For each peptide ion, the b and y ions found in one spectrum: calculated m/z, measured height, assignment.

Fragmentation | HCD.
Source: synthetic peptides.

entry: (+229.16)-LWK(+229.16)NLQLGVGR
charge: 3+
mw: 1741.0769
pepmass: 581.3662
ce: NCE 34
peaks:
  175.12: 490  # y1
  232.14: 100  # y2
  331.21: 50  # y3
  343.25: 530  # b1
  388.23: 260  # y4
  443.80: 300  # b3++
  500.82: 550  # b4++
  501.31: 510  # y5
  529.33: 120  # b2
  557.36: 640  # b5++
  607.38: 470  # y9++
  621.39: 1000  # b6++
  629.37: 250  # y6
  677.93: 370  # b7++
  700.42: 710  # y10++
  706.44: 660  # b8++
  742.46: 140  # y7
  755.98: 260  # b9++
  784.49: 360  # b10++
  856.50: 130  # y8

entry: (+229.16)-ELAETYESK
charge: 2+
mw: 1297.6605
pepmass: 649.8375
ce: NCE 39
peaks:
  147.11: 360  # y1
  234.14: 870  # y2
  359.21: 350  # b1
  363.19: 120  # y3
  472.30: 390  # b2
  526.25: 70  # y4
  543.33: 460  # b3
  627.30: 70  # y5
  672.38: 910  # b4
  773.42: 1000  # b5
  936.49: 230  # b6
  940.46: 30  # y8
  1065.53: 180  # b7
  1152.56: 30  # b8

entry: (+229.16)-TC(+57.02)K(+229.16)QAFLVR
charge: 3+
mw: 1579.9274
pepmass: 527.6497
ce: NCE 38
peaks:
  175.12: 890  # y1
  274.19: 50  # y2
  331.22: 70  # b1
  387.27: 40  # y3
  424.76: 170  # b3++
  488.79: 240  # b4++
  491.25: 50  # b2
  524.30: 740  # b5++
  534.34: 60  # y4
  545.85: 50  # y7++
  597.84: 1000  # b6++
  605.38: 70  # y5
  625.87: 170  # y8++
  654.38: 630  # b7++
  703.92: 290  # b8++
  733.44: 50  # y6
  1194.67: 20  # b6
  1250.72: 20  # y8

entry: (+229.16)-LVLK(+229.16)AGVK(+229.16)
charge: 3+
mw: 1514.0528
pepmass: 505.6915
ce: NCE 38
peaks:
  343.25: 730  # b1
  376.28: 550  # y1
  442.32: 510  # b2
  456.84: 370  # b4++
  475.34: 120  # y2
  480.83: 350  # y5++
  492.35: 200  # b5++
  520.87: 320  # b6++
  532.37: 470  # y3
  537.38: 610  # y6++
  555.41: 250  # b3
  570.40: 240  # b7++
  586.91: 1000  # y7++
  603.40: 550  # y4
  912.66: 20  # b4
  960.66: 50  # y5

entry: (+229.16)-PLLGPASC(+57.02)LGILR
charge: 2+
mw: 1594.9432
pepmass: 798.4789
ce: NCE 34
peaks:
  175.12: 430  # y1
  288.20: 40  # y2
  327.22: 40  # b1
  401.29: 20  # y3
  440.31: 940  # b2
  458.31: 50  # y4
  553.39: 1000  # b3
  571.39: 50  # y5
  610.41: 440  # b4
  731.42: 40  # y6
  778.50: 120  # b6
  818.46: 70  # y7
  865.53: 80  # b7
  889.49: 20  # y8
  986.55: 390  # y9
  1025.57: 130  # b8
  1043.57: 930  # y10
  1138.65: 70  # b9
  1156.65: 320  # y11
  1195.67: 140  # b10
  1269.73: 80  # y12
  1421.84: 100  # b12

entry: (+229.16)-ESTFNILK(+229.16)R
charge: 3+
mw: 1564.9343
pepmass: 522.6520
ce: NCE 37
peaks:
  175.12: 830  # y1
  266.69: 30  # y2++
  323.23: 30  # y3++
  359.21: 250  # b1
  379.78: 110  # y4++
  436.80: 80  # y5++
  446.24: 130  # b2
  510.33: 120  # y6++
  532.38: 60  # y2
  547.29: 690  # b3
  560.86: 90  # y7++
  604.37: 630  # y8++
  645.46: 90  # y3
  694.36: 470  # b4
  696.42: 730  # b8++
  758.54: 40  # y4
  808.40: 1000  # b5
  872.59: 70  # y5
  921.49: 300  # b6
  1019.66: 30  # y6
  1034.57: 110  # b7
  1207.74: 40  # y8

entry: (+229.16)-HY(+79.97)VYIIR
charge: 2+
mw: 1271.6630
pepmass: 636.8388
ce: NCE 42
peaks:
  175.12: 1000  # y1
  288.20: 300  # y2
  367.23: 820  # b1
  401.29: 120  # y3
  436.70: 80  # b4++
  564.35: 120  # y4
  610.26: 400  # b2
  663.42: 120  # y5
  709.33: 430  # b3
  872.39: 440  # b4
  906.45: 140  # y6
  985.47: 100  # b5
  1098.56: 110  # b6

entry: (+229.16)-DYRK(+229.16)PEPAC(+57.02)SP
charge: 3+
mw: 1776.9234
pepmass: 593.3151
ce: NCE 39
peaks:
  116.07: 1000  # y1
  203.10: 450  # y2
  332.68: 30  # b3++
  345.20: 730  # b1
  363.13: 50  # y3
  434.17: 20  # y4
  508.26: 30  # b2
  511.31: 100  # b4++
  531.22: 90  # y5
  559.84: 30  # b5++
  624.36: 350  # b6++
  635.84: 20  # y9++
  664.36: 180  # b3
  672.89: 100  # b7++
  708.41: 210  # b8++
  717.37: 340  # y10++
  788.42: 60  # b9++
  831.94: 50  # b10++

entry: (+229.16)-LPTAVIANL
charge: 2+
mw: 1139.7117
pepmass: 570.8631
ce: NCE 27
peaks:
  132.10: 10  # y1
  246.14: 230  # y2
  317.18: 80  # y3
  343.25: 50  # b1
  430.27: 40  # y4
  541.35: 10  # b3
  612.39: 280  # b4
  711.46: 1000  # b5
  824.54: 320  # b6
  895.58: 300  # b7
  1009.62: 30  # b8

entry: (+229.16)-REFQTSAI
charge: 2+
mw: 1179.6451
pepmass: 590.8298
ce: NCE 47
peaks:
  132.10: 1000  # y1
  203.14: 450  # y2
  386.27: 320  # b1
  395.72: 780  # b4++
  446.25: 330  # b5++
  489.76: 380  # b6++
  515.31: 220  # b2
  525.28: 50  # b7++
  662.38: 820  # b3
  790.44: 330  # b4
  891.49: 100  # b5
  978.52: 100  # b6

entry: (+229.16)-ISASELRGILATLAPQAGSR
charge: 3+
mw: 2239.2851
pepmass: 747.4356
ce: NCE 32
peaks:
  175.12: 111  # y1
  343.25: 222  # b1
  493.80: 278  # b7++
  615.32: 222  # y6
  635.39: 56  # b10++
  670.91: 56  # b11++
  686.36: 111  # y7
  717.40: 556  # b5
  721.43: 167  # b12++
  762.45: 1000  # y15++
  777.97: 167  # b13++
  799.44: 56  # y8
  813.49: 389  # b14++
  900.49: 56  # y9
  926.05: 56  # b16++
  949.53: 222  # y19++
  971.53: 56  # y10
  1033.59: 56  # b19++
  1043.60: 278  # b8
  1254.72: 56  # y13

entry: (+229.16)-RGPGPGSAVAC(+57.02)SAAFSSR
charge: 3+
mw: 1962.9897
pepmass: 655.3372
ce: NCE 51
peaks:
  175.12: 1000  # y1
  193.64: 90  # b1++
  222.15: 80  # b2++
  262.15: 230  # y2
  299.19: 190  # b4++
  347.71: 240  # b5++
  349.18: 320  # y3
  376.22: 350  # b6++
  386.27: 420  # b1
  419.74: 960  # b7++
  443.29: 90  # b2
  455.26: 940  # b8++
  496.25: 340  # y4
  504.79: 590  # b9++
  540.31: 310  # b10++
  567.29: 290  # y5
  597.37: 160  # b4
  620.33: 80  # b11++
  638.33: 260  # y6
  663.84: 50  # b12++
  725.36: 400  # y7
  751.44: 150  # b6
  838.47: 230  # b7
  885.39: 190  # y8
  909.51: 190  # b8
  956.43: 230  # y9
  1008.58: 70  # b9
  1079.62: 40  # b10

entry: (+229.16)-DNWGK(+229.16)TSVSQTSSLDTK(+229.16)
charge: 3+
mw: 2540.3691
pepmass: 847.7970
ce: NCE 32
peaks:
  345.20: 320  # b1
  376.28: 360  # y1
  459.24: 160  # b2
  477.32: 1000  # y2
  530.30: 120  # b5++
  580.83: 80  # b6++
  592.35: 240  # y3
  624.34: 320  # b7++
  645.32: 80  # b3
  673.88: 240  # b8++
  702.34: 40  # b4
  705.43: 120  # y4
  717.39: 200  # b9++
  781.42: 240  # b10++
  792.47: 200  # y5
  831.95: 80  # b11++
  875.46: 80  # b12++
  879.50: 280  # y6
  918.98: 120  # b13++
  949.04: 80  # y14++
  975.52: 40  # b14++
  980.55: 240  # y7
  1033.03: 240  # b15++
  1099.10: 80  # y16++
  1108.60: 80  # y8
  1195.64: 280  # y9
  1247.68: 40  # b7
  1294.71: 80  # y10
  1346.75: 40  # b8
  1381.74: 40  # y11
  1433.78: 40  # b9
  1482.78: 80  # y12